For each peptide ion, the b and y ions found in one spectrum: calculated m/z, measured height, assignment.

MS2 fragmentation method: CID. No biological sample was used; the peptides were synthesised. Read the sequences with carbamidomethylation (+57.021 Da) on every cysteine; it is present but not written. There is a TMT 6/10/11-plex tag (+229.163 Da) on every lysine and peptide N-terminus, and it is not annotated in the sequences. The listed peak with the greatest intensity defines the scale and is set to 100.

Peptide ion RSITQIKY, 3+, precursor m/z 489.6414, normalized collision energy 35
182.0812 10 y1
193.6393 10 b1 2+
237.1553 13 b2 2+
270.1732 2 y2 2+
293.6974 8 b3 2+
326.7152 13 y3 2+
344.2212 21 b4 2+
386.2713 30 b1
390.7445 14 y4 2+
408.2505 65 b5 2+
441.2683 3 y5 2+
464.7925 43 b6 2+
473.3033 13 b2
539.3391 100 y2
541.3264 5 y7 2+
586.3874 5 b3
643.4214 27 b7 2+
652.4232 65 y3
687.4351 5 b4
780.4817 14 y4
815.4937 14 b5
881.5294 5 y5
928.5778 6 b6
994.6135 3 y6
1081.6455 2 y7

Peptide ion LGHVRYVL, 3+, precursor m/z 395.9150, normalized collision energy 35
132.1019 6 y1
269.1710 19 b3 2+
325.2052 1 y5 2+
343.2543 90 b1
400.2757 9 b2
478.2874 24 b6 2+
527.8216 100 b7 2+
537.3347 12 b3
550.3348 9 y4
649.4032 11 y5